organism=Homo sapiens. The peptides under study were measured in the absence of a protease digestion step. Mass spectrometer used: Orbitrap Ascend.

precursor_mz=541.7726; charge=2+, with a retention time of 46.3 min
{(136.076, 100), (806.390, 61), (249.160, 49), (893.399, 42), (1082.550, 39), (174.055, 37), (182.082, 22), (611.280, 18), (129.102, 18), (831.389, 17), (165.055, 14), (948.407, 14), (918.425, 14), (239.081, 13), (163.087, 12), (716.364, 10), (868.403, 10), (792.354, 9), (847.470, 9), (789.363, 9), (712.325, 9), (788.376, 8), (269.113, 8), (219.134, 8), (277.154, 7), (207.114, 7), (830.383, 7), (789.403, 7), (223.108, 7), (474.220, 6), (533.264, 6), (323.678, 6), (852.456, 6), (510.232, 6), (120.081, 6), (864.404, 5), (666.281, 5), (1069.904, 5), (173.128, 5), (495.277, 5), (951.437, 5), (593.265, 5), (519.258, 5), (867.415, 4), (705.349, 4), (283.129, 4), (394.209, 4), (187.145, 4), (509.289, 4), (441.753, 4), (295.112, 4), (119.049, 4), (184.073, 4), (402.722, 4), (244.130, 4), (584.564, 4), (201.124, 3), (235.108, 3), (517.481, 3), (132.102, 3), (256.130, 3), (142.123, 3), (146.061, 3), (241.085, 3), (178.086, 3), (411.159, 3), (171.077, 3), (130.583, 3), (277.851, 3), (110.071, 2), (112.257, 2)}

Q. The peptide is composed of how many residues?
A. 9 amino acid residues.

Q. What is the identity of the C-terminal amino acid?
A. The residue is leucine or isoleucine (L/I).

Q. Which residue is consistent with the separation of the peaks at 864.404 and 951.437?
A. The gap comes to 87.033. The residue that fits is serine (S), residue mass 87.032.

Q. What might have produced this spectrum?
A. YLTDKENSL 90%

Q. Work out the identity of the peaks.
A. 136.076 [imm Y], 806.390 [y7], 249.160 [a2], 789.363 [y7-NH3], 788.376 [y7-H2O], 219.134 [y2], 277.154 [b2], 474.220 [int(TDKE)], 533.264 [precursor-NH3++], 864.404 [b7], 951.437 [b8], 705.349 [y6], 201.124 [y2-H2O], 132.102 [y1]

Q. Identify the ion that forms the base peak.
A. Peak at m/z 136.076, assigned imm Y: the immonium ion of tyrosine.

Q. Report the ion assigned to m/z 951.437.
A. That's b8 at m/z 951.437, in other words the first 8 residues (YLTDKENS), charge 1+.

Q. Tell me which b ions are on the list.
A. b2, b7 and b8.